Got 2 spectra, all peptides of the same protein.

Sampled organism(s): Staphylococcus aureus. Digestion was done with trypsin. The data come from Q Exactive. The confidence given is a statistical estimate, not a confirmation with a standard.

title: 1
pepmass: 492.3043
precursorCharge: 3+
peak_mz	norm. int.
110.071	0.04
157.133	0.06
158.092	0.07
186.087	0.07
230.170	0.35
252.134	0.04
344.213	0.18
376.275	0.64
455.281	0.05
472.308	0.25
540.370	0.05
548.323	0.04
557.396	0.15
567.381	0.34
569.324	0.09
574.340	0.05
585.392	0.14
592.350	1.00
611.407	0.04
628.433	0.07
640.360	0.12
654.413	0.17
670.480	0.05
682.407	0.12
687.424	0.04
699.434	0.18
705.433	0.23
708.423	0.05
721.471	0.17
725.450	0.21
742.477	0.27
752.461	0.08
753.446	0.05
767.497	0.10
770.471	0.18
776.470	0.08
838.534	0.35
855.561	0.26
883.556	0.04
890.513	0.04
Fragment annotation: 376.275: y1 +K[TMT6plex], 592.350: y3 +TD, 705.433: y4 +L, 776.470: y5 +A, 890.513: y6 +N, 472.308: b2 +NK[TMT6plex], 585.392: b3 +L, 699.434: b4 +N, 770.471: b5 +A, 883.556: b6 +L, 574.340: y3-H2O, 687.424: y4-H2O, 344.213: y4-H2O++, 455.281: b2-NH3, 567.381: b3-H2O, 682.407: b4-NH3, 752.461: b5-H2O, 753.446: b5-NH3, 557.396: a3, 742.477: a5, 855.561: a6, 158.092: internal NA-CO, 186.087: internal NA, 230.170: cleaved tag
Peptide matches:
1. NK[TMT6plex]LNALTDK[TMT6plex], 0.99

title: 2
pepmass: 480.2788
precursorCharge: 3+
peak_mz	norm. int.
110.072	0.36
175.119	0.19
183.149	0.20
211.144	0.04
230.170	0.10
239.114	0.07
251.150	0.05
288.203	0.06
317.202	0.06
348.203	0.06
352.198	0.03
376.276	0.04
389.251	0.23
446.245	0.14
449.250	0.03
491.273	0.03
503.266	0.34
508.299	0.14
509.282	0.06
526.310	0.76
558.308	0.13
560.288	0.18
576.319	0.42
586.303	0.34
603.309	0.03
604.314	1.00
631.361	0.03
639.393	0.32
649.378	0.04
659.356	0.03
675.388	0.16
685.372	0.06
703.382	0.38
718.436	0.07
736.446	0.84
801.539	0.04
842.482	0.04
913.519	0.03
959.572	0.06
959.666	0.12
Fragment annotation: 175.119: y1 +R, 288.203: y2 +L, 389.251: y3 +T, 526.310: y4 +H, 639.393: y5 +L, 736.446: y6 +P, 317.202: b1 +[TMT6plex]-S, 446.245: b2 +E, 503.266: b3 +G, 604.314: b4 +T, 703.382: b5 +V, 913.519: b7 +PL, 576.319: b9++ +HT, 508.299: y4-H2O, 509.282: y4-NH3, 718.436: y6-H2O, 586.303: b4-H2O, 685.372: b5-H2O, 675.388: a5, 183.149: internal PL-CO, 211.144: internal PL, 239.114: internal HT, 251.150: internal LH, 348.203: internal PLH, 352.198: internal LHT, 449.250: internal PLHT, 110.072: immonium H, 230.170: cleaved tag
Peptide matches:
1. [TMT6plex]-SEGTVPLHTLR, 0.99

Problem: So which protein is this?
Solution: Small ribosomal subunit protein uS3 (rpsC, P66552).

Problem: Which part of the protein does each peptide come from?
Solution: NKLNALTDK (88-96), SEGTVPLHTLR (168-178).

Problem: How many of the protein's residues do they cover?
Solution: 9%, that is 20 of 217 residues.